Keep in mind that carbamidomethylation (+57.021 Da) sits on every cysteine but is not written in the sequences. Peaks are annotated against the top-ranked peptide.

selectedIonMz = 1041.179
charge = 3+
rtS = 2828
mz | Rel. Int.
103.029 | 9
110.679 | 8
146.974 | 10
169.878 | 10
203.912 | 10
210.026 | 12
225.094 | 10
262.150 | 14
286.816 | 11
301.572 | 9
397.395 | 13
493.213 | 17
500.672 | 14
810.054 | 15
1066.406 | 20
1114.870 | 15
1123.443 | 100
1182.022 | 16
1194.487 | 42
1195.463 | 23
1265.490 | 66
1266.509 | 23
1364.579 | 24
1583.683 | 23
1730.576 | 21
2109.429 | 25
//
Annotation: 262.150 is y2 +SR, 493.213 is y4 +AC, 1066.406 is y9, 1123.443 is y10 +G, 1194.487 is y11 +A, 1364.579 is y13 +VA
Peptide call: STIVNAAVAAAVDAGVTFVVAAGNENTDACSR (60%); else something else (40%)
Measured neutral mass: 3120.515 Da

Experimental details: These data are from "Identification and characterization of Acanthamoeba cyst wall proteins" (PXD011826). The sample was obtained from Acanthamoeba castellanii str. Neff. Proteomic identification of cyst wall proteins of Acanthamoeba castellanii from purified mature cyst walls. Biological replicates were digested in solution or in gel with trypsin or chymotrypsin and analysed by LC-MS/MS to identify lectin families. The sample: strain: Neff; material: purified mature cyst walls. The peptides come from proteins digested with trypsin.